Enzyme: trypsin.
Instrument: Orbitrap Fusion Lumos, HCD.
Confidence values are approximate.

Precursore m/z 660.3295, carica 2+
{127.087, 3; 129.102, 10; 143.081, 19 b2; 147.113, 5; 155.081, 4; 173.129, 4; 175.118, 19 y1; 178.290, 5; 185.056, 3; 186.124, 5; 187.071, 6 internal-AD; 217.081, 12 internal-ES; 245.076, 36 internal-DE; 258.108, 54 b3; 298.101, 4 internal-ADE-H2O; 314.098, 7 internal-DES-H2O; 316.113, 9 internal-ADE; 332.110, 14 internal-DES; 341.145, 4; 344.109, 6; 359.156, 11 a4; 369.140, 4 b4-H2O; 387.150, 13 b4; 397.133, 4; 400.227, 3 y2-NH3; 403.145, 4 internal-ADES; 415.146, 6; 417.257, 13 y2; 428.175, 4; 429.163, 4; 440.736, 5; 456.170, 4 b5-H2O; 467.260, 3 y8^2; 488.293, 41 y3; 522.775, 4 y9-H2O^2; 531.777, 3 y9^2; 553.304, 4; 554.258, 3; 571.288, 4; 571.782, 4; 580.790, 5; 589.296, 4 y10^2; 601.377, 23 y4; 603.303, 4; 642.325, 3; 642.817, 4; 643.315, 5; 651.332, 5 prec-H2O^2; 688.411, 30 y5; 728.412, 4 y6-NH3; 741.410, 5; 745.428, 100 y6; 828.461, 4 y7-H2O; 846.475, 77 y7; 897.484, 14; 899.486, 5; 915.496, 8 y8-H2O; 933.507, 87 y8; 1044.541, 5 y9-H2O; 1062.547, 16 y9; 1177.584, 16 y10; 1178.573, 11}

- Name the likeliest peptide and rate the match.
  AADESTGSIAK(gg)R [0.99]